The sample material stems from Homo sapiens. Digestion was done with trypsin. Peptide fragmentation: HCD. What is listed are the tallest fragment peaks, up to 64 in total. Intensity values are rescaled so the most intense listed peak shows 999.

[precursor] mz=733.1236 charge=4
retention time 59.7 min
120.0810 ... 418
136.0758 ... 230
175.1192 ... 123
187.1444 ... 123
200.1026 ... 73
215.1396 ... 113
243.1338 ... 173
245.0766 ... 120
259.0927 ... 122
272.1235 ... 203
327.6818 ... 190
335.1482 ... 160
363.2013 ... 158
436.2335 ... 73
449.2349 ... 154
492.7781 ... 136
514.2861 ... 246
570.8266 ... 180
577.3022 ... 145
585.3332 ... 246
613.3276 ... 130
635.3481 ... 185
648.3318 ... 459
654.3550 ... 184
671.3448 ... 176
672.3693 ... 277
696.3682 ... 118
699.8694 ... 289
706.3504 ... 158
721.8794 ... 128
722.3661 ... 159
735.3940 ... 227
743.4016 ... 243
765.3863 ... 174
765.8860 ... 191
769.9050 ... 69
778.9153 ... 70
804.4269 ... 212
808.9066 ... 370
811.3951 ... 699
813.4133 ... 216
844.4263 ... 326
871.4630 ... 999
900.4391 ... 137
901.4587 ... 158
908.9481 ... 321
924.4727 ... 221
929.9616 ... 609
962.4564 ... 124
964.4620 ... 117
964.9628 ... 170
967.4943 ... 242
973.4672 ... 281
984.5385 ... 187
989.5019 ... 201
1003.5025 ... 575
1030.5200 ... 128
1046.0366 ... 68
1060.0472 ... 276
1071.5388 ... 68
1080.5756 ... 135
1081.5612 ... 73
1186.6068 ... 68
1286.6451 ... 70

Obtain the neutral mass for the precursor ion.
(m/z − 1.00728) × 4 = 2928.465 Da.

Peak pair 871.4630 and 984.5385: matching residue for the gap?
The gap equals 113.0755 and corresponds to leucine or isoleucine (L/I), which has a residue mass of 113.0841.

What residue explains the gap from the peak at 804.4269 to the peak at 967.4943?
Gap: 163.0674 | Match: tyrosine (Y) | Residue mass: 163.0633

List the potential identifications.
RVESISAQLEEASSTGGFLYAQNSTKR 0.99

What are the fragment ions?
120.0810  b2-NH3^2+
136.0758  imm Y
175.1192  y1
200.1026  internal AQ
215.1396  internal LE-CO
243.1338  internal LE
259.0927  internal EE
327.6818  b6-H2O^2+
363.2013  b7-H2O^2+
436.2335  b8^2+
492.7781  b9^2+
585.3332  b5
648.3318  b12-H2O^2+
654.3550  b6-H2O
671.3448  y12^2+
672.3693  b6
721.8794  y13^2+
743.4016  b7
765.3863  y14^2+
765.8860  y14^2+ M+1
804.4269  y7
808.9066  y15^2+
844.4263  y16^2+
871.4630  b8
900.4391  y17-NH3^2+
908.9481  y17^2+
964.4620  y18-H2O^2+
964.9628  y18-NH3^2+
967.4943  y8
973.4672  y18^2+
984.5385  b9
1080.5756  y9

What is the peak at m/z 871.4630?
The identity of the m/z 871.4630 peak is b8: the first 8 residues (RVESISAQ), charge 1+.

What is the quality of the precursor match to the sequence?
Theoretical m/z 733.1217; mass error +2.6 ppm.